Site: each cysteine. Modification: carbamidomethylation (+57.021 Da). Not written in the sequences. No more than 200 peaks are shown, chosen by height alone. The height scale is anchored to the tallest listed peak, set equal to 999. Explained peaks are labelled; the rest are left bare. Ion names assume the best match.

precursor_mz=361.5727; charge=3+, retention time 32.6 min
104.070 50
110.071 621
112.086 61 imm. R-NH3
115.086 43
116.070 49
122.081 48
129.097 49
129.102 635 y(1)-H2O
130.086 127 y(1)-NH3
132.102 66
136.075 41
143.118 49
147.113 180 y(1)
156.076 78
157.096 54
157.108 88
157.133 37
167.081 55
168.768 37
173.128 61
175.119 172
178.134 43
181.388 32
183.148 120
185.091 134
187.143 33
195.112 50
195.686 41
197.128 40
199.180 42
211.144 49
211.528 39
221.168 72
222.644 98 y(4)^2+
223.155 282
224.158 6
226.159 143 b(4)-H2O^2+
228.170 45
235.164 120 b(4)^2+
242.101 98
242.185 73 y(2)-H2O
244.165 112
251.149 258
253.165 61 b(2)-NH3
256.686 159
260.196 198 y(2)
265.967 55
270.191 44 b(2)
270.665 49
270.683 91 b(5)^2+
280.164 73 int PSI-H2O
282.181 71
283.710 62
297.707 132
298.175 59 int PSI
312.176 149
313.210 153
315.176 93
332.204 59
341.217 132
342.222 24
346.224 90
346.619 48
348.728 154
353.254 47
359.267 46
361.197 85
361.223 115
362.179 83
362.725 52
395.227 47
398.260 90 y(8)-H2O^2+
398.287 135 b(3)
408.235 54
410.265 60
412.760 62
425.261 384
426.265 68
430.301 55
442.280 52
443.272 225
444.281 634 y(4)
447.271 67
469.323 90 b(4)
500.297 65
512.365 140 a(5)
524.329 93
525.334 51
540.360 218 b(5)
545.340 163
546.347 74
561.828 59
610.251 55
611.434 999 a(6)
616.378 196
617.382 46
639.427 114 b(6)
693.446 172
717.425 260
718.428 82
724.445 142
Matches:
  RIKAAVPSIK, firm, 99%
Modified residues: none
Calculated monoisotopic mass: 1081.6972 Da
Precursor mass error: -0.8 ppm
Share of listed intensity explained: 37%
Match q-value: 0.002
Taxon: Homo sapiens
Order not shown by the fragments: R1-I2, P7-S8
Likely co-fragmented peptide: RTGKPIAVKL (3+, m/z 361.57): 132.102 (y(1)), 315.176 (b(3)), 430.301 (y(4)), 443.272 (b(4)), 724.445 (b(7))

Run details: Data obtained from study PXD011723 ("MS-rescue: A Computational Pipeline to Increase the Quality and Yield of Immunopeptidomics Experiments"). Sample organism: Homo sapiens. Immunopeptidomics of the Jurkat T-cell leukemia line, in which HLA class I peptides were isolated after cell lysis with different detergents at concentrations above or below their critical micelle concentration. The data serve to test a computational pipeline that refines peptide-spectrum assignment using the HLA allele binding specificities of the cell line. The sample: strain: Jurkat; material: cells; health: T-cell acute lymphoblastic leukemia; treatment: lysis with Triton X-100; dose: 0.113% (w/v); detergent concentration: high relative to critical micelle concentration; extract: HLA class I immunoprecipitation (W6/32); fraction: pooled odd fractions. No protease was used to prepare these peptides. Recorded on Orbitrap Fusion Lumos.